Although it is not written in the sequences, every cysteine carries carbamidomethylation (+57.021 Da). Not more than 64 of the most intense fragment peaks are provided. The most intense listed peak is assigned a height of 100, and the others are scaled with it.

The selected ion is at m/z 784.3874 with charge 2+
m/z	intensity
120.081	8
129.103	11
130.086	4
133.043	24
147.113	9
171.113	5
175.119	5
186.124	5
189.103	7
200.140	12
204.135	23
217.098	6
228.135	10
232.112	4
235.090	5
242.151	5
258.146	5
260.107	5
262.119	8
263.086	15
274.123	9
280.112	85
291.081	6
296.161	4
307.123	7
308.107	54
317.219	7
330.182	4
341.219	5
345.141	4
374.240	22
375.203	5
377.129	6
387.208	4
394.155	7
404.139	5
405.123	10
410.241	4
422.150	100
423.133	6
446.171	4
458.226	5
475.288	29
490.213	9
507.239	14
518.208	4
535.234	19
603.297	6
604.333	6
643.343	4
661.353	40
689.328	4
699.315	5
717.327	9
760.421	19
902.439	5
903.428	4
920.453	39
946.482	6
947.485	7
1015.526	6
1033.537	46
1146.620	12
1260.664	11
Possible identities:
#1 CFNILCVGETGIGK [possible, 60%]
#2 CFNILCVGETGLGK [unlikely, 35%]
The sequence fits with Ile and with Leu.
Precursor neutral mass: 1566.760 Da
What each peak is, taking the likeliest candidate:
120.081,imm(F)
129.103,y(1)-H2O+
130.086,y(1)-NH3+
133.043,a(1)+
147.113,y(1)+
171.113,int(GI)
186.124,y(2)-H2O+
200.140,int(NI-CO)
204.135,y(2)+
228.135,int(NI)
232.112,int(CV-CO)
260.107,int(CV)
262.119,int(FN)
274.123,int(LC)
280.112,a(2)+
308.107,b(2)+
317.219,y(3)+
341.219,int(NIL)
345.141,int(GETG)
374.240,y(4)+
375.203,int(FNI)
387.208,int(ILC)
394.155,a(3)+
404.139,b(3)-H2O+
405.123,b(3)-NH3+
422.150,b(3)+
446.171,int(CVGE)
475.288,y(5)+
507.239,a(4)+
518.208,b(4)-NH3+
535.234,b(4)+
604.333,y(6)+
643.343,y(7)-H2O+
661.353,y(7)+
760.421,y(8)+
902.439,y(9)-H2O+
903.428,y(9)-NH3+
920.453,y(9)+
1015.526,y(10)-H2O+
1033.537,y(10)+
1146.620,y(11)+
1260.664,y(12)+

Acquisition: The specimen is from Homo sapiens. Sample conditions: clinical group: histologically normal; time: adult; material: frontal cortex; extract: basic reversed-phase peptide fractionation; method: basic reversed-phase fractionation, LTQ Orbitrap Elite; fraction: 23. Fragmentation used: HCD.